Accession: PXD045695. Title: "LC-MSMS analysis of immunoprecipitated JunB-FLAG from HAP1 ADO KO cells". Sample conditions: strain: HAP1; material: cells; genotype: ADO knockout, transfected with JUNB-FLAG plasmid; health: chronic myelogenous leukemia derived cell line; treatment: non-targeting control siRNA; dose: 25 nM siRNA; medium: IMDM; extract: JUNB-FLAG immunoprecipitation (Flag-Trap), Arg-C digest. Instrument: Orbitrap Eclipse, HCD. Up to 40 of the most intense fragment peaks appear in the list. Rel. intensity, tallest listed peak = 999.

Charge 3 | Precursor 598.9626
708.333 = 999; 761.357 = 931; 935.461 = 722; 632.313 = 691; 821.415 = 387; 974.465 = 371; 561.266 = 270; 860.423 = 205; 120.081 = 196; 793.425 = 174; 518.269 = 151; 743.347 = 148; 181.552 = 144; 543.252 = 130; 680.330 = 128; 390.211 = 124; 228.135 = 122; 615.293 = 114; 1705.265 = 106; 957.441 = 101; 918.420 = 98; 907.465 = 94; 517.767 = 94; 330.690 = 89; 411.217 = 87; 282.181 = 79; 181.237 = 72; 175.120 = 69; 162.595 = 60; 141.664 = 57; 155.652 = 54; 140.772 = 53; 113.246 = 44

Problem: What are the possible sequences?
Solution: RSESTFLNVENQNTR
Match probability: 99%

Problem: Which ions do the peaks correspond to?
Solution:
120.081: immonium F
175.120: y1
228.135: int LN
390.211: y3
411.217: b7^2
517.767: b9^2
518.269: y4
543.252: b5-H2O
561.266: b5
615.293: y5-NH3
632.313: y5
708.333: b6
743.347: y6-H2O
761.357: y6
793.425: a7
821.415: b7
860.423: y7
907.465: a8
935.461: b8
957.441: y8-NH3
974.465: y8

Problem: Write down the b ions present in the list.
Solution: b5, b6, b7, b8 and b9.

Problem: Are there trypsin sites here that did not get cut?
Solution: Missed sites: 1, after R1.

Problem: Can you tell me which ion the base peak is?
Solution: The ion b6 accounts for m/z 708.333: the first 6 residues (RSESTF), charge 1+.

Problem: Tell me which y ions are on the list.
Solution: y1, y3, y4, y5, y6, y7 and y8.